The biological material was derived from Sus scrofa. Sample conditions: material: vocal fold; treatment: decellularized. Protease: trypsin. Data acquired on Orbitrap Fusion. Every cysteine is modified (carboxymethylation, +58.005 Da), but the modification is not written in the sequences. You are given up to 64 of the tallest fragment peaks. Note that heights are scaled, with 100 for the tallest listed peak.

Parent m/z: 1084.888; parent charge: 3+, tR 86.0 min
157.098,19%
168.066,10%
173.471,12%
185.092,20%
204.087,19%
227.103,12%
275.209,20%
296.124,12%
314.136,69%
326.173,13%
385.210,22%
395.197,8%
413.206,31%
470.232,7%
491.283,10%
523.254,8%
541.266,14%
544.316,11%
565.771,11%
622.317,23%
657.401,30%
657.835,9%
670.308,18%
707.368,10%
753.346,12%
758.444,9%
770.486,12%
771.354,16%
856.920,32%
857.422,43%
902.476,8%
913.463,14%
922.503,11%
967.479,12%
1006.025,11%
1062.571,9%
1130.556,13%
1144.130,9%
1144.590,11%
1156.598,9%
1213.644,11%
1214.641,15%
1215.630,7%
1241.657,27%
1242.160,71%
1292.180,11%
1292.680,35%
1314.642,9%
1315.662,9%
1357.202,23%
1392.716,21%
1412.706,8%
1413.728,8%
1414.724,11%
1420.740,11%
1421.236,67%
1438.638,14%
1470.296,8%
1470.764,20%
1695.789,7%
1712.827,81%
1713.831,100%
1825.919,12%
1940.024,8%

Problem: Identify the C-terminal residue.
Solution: Lysine, symbol K.

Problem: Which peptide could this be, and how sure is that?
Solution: SPEVGAETPVYLALLPSDAEGPHGQFVTDKK, probability 0.99

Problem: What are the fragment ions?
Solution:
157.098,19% a2
168.066,10% ?
173.471,12% ?
185.092,20% b2
204.087,19% ?
227.103,12% int PE
275.209,20% y2
296.124,12% b3-H2O
314.136,69% b3
326.173,13% int PEV
385.210,22% a4
395.197,8% b4-H2O
413.206,31% b4
470.232,7% b5
491.283,10% y4
523.254,8% b6-H2O
541.266,14% b6
544.316,11% int PVYLA
565.771,11% ?
622.317,23% ?
657.401,30% int PVYLAL
657.835,9% ?
670.308,18% b7
707.368,10% y13²⁺
753.346,12% b8-H2O
758.444,9% ?
770.486,12% ?
771.354,16% b8
856.920,32% y16²⁺
857.422,43% y16²⁺ iso1
902.476,8% ?
913.463,14% y17²⁺
922.503,11% y8
967.479,12% b10
1006.025,11% ?
1062.571,9% ?
1130.556,13% b11
1144.130,9% ?
1144.590,11% ?
1156.598,9% y10
1213.644,11% y11
1214.641,15% y11 iso1
1215.630,7% ?
1241.657,27% y23²⁺
1242.160,71% y23²⁺ iso1
1292.180,11% y24²⁺
1292.680,35% ?
1314.642,9% b13
1315.662,9% ?
1357.202,23% ?
1392.716,21% ?
1412.706,8% ?
1413.728,8% y13
1414.724,11% y13 iso1
1420.740,11% y27²⁺
1421.236,67% ?
1438.638,14% ?
1470.296,8% y28²⁺
1470.764,20% ?
1695.789,7% y16-NH3
1712.827,81% y16
1713.831,100% y16 iso1
1825.919,12% y17
1940.024,8% ?

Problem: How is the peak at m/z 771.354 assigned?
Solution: Identity of m/z 771.354: b8 - the first 8 residues (SPEVGAET), charge 1+.